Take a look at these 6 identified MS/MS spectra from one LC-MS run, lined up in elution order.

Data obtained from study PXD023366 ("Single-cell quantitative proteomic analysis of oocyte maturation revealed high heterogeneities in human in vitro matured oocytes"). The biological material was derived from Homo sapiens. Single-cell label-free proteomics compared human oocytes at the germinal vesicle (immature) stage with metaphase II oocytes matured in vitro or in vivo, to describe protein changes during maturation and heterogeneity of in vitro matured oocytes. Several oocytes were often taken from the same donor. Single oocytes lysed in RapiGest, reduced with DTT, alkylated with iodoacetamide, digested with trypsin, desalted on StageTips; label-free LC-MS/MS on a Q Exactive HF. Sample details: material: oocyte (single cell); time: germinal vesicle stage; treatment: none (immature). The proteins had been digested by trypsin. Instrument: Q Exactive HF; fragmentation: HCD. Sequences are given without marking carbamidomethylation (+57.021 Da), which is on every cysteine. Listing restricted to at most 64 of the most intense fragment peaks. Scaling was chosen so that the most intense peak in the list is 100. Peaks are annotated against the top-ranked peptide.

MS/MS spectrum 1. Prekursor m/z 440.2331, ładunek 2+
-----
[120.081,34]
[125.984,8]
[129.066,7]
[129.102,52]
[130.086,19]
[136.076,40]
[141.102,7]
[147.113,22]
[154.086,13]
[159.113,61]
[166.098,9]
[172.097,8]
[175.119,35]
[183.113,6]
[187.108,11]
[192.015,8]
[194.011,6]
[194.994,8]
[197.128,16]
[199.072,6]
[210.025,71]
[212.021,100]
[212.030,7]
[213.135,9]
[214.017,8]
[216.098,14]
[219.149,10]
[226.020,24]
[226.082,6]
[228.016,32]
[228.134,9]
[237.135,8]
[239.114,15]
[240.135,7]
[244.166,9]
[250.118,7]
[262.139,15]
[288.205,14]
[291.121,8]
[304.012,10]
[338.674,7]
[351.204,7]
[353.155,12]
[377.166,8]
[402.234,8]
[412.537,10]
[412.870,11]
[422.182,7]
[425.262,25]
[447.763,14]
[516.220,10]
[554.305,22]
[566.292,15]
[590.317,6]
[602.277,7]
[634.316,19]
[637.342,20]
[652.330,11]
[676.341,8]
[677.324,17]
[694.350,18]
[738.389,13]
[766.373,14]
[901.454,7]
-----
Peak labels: y1 at 147.11; y2 at 262.14; y3 at 377.17; y5 at 652.33; y6 at 766.37; b2 at 228.13; y1-H2O at 129.10; y1-NH3 at 130.09; y5-H2O at 634.32; imm. F at 120.08
Candidate peptides:
1. LNFKDDK (confidence 0.90)

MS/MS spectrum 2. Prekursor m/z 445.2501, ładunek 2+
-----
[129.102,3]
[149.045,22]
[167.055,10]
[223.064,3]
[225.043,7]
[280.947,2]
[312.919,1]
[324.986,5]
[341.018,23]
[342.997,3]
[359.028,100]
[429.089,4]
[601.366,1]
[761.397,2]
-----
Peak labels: y5 at 601.37; y6 at 761.40
Candidate peptides:
1. KCLEIAR (confidence 0.90)

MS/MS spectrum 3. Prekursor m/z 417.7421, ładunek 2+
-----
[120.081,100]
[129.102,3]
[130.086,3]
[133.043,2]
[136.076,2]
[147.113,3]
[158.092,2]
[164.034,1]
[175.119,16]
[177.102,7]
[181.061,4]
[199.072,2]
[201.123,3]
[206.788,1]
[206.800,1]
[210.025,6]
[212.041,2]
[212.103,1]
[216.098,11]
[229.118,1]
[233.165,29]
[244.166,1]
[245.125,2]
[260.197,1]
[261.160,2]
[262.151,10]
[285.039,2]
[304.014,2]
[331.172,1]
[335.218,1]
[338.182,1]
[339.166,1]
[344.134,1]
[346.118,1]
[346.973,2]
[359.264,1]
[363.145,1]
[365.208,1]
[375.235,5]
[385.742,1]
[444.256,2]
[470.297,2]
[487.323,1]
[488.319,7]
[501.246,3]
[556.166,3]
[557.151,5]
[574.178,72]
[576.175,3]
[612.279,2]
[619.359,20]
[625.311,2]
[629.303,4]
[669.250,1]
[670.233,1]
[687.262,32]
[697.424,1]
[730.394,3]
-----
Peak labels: y1 at 147.11; y2 at 260.20; y3 at 359.26; y4 at 487.32; y4++ at 244.17; y1-H2O at 129.10; y1-NH3 at 130.09; y4-NH3 at 470.30; y6-H2O++ at 335.22; parent-CH4SO++ at 385.74
Candidate peptides:
1. M[Oxidation]SLQVIK (confidence 0.90)

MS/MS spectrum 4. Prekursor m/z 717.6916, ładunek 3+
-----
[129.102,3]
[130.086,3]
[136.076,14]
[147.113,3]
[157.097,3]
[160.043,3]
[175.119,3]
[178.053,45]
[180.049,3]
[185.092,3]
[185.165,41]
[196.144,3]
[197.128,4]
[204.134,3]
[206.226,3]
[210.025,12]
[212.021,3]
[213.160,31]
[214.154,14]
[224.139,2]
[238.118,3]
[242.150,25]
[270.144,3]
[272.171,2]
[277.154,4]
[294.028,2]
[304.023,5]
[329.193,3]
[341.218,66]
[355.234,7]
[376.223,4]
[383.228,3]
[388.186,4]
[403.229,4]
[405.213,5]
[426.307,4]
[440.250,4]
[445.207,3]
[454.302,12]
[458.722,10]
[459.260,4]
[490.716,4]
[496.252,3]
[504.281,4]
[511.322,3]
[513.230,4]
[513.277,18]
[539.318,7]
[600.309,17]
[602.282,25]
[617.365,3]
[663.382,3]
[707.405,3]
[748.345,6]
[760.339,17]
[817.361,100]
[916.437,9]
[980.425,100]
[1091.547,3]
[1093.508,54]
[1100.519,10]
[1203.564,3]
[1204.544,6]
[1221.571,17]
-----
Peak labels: y1 at 147.11; y2 at 204.13; y8 at 748.35; y10 at 916.44; y10++ at 458.72; y12 at 1100.52; b2 at 197.13; b6 at 539.32; b8 at 707.41; y1-H2O at 129.10; y1-NH3 at 130.09; a6 at 511.32
Candidate peptides:
1. VPSALAPASQEPSPAASAEADGK (confidence 0.90)

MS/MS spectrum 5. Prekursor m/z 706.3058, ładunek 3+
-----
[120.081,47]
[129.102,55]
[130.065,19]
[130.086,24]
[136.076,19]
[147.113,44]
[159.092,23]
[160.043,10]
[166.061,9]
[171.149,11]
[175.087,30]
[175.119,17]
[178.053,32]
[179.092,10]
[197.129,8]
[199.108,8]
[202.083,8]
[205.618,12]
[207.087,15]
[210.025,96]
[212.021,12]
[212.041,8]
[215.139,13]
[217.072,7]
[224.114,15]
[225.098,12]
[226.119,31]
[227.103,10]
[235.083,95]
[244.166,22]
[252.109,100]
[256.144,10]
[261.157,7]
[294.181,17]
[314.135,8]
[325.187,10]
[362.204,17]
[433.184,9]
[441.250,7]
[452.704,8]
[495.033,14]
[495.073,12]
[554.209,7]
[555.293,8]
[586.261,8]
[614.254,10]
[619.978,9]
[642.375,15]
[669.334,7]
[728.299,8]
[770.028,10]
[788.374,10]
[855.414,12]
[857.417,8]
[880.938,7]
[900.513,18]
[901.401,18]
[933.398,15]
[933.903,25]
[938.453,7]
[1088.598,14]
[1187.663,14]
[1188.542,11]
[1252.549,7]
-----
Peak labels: y1 at 147.11; y2 at 294.18; y3 at 441.25; y4 at 555.29; y5 at 669.33; y6 at 855.41; y9 at 1252.55; y14++ at 933.40; b2 at 252.11; b3++ at 175.09; b6 at 728.30; b7++ at 433.18; y1-H2O at 129.10; y1-NH3 at 130.09; y7-CH4SO at 938.45; y9-CH4SO at 1188.54; y14-CH4SO++ at 901.40; b2-NH3 at 235.08; a2 at 224.11; int PE-CO at 199.11; int HS-H2O at 207.09; int HS at 225.10; int PE at 227.10; int PES at 314.14; int PESYH at 614.25; imm. F at 120.08; imm. Y at 136.08; imm. W at 159.09; y14++ isotope at 933.90
Candidate peptides:
1. NHPESYHSYM[Oxidation]WNNFFK (confidence 0.99)

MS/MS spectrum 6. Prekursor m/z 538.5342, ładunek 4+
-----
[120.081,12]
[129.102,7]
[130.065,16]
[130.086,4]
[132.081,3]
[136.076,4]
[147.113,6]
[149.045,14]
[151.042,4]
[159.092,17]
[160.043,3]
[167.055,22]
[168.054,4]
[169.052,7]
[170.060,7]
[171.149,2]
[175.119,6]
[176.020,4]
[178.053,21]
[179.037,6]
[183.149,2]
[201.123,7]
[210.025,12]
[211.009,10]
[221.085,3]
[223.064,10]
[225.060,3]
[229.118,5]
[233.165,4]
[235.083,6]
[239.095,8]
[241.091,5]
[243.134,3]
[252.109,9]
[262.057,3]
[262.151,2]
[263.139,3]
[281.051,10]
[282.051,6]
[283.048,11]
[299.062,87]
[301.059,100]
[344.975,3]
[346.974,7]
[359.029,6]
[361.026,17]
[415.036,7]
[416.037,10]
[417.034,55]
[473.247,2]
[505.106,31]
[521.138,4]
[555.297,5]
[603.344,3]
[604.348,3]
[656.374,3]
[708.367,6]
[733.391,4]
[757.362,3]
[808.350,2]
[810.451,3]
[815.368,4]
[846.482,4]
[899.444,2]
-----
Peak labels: y1 at 175.12; y2 at 262.15; y4 at 473.25; y8 at 899.44; y10++ at 555.30; b6 at 757.36; imm. F at 120.08; imm. W at 159.09
Candidate peptides:
1. KWQAQDLATPLAFAHNPSR (confidence 0.90)